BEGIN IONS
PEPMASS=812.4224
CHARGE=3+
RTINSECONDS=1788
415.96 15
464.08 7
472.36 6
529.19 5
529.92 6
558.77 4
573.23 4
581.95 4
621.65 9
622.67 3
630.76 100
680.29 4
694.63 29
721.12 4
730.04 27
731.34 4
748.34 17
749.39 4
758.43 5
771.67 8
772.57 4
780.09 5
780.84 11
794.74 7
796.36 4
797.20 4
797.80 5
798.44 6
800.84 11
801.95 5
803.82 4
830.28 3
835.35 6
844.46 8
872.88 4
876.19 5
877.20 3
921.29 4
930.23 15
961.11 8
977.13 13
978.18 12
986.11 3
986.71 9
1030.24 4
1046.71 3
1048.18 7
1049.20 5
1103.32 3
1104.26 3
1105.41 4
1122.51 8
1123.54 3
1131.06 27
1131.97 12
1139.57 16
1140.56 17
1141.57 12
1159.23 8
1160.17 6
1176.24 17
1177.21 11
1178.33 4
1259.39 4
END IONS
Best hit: [TMT6plex]-NK[TMT6plex]EINSDQATQGNISSDR, 99%
Elemental formula: C93[13C]8H169N29[15N]2O38 | Precursor error: -0.0 ppm | Share of listed intensity explained: 56% | Bond coverage: 10 of 17 | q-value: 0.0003 | Protein's organism: Homo sapiens | Order not shown by the fragments: N1-E3, I4-D7, S15-D17
Annotation:
y(4)	464.08
y(7)	748.34
y(8)	876.19
y(9)	977.13
y(10)	1048.18
y(11)	1176.24
b(3)	830.28
b(3)(2+)	415.96
b(7)	1259.39
b(7)(2+)	630.76
b(8)(2+)	694.63
b(10)(2+)	780.84
b(12)(2+)	872.88
b(13)(2+)	930.23
b(14)(2+)	986.71
b(17)(2+)	1131.06
b(9)(2+) or y(7)-H2O	730.04
y(7) 13C	749.39
y(8) 13C	877.20
y(10) 13C	1049.20
y(11) 13C	1177.21

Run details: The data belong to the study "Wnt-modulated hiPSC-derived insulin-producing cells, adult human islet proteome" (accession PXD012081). In terms of species, the sample is from Homo sapiens. The sample: run type: fraction series; material: hiPSC-derived pancreatic endocrine cells and adult pancreatic islets (mixed in TMT pool); extract: basic pH reversed-phase peptide fraction. Digestion of the proteins employed trypsin. Measured on Orbitrap Fusion (CID). Fragment m/z values are accurate only to about 0.5.